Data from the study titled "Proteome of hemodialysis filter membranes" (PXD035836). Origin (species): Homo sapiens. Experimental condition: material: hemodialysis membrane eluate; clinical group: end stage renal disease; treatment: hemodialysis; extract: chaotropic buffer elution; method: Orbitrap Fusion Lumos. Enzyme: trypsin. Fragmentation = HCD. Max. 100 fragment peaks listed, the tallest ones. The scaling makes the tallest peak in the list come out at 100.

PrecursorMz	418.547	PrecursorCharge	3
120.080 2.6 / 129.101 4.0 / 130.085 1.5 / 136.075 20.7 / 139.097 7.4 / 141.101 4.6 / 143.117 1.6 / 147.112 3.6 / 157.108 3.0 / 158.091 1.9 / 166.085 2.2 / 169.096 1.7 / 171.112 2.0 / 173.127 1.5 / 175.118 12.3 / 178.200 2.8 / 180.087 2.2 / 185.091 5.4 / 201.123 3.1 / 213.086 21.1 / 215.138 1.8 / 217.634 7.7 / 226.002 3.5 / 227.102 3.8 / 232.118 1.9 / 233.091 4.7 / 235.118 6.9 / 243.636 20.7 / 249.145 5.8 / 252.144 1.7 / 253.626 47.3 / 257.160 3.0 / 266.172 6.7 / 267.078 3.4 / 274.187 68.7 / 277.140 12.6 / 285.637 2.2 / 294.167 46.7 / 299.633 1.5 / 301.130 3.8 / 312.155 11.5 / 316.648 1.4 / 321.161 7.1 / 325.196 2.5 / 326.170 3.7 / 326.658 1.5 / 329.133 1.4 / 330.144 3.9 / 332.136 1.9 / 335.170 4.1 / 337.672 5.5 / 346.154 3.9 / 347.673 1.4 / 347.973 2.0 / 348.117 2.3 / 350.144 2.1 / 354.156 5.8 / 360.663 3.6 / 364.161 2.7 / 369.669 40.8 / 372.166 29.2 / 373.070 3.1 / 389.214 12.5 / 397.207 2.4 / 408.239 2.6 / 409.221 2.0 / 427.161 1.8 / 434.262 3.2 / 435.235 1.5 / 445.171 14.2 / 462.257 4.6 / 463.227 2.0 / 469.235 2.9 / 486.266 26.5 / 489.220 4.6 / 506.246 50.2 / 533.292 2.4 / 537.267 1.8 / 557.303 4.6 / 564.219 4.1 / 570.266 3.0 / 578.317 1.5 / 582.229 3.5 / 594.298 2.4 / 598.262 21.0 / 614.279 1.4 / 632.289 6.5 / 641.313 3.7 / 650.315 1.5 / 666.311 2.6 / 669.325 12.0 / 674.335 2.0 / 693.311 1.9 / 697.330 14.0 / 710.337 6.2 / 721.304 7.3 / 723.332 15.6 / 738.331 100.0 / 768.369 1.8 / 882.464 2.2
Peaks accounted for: 136.075 [imm(Y)]; 157.108 [y1-H2O]; 158.091 [y1-NH3]; 175.118 [y1]; 243.636 [y4^2]; 257.160 [y2-NH3]; 274.187 [y2]; 299.633 [b5^2]; 312.155 [internal PDV]; 326.170 [internal PEV]; 354.156 [b3-H2O]; 364.161 [internal HPE]; 372.166 [b3]; 389.214 [y3]; 397.207 [internal PEVA]; 463.227 [internal HPEV]; 469.235 [y4-NH3]; 486.266 [y4]; 557.303 [y5]; 570.266 [a5]; 598.262 [b5]; 697.330 [b6]; 768.369 [b7]; 882.464 [y8]
Best candidate: AYHPEVAPDVR
Confidence: 0.99
Could also be: nothing close
Modifications: none | Elemental formula: C56H84N16O17 | Bond coverage: 7 of 10 | Protein match: Talin-1 (TLN1, Q9Y490) | Location: 2223-2233 | Measured neutral mass: 1252.619 Da | Residues whose order the peaks leave open: A1-H3, P4-E5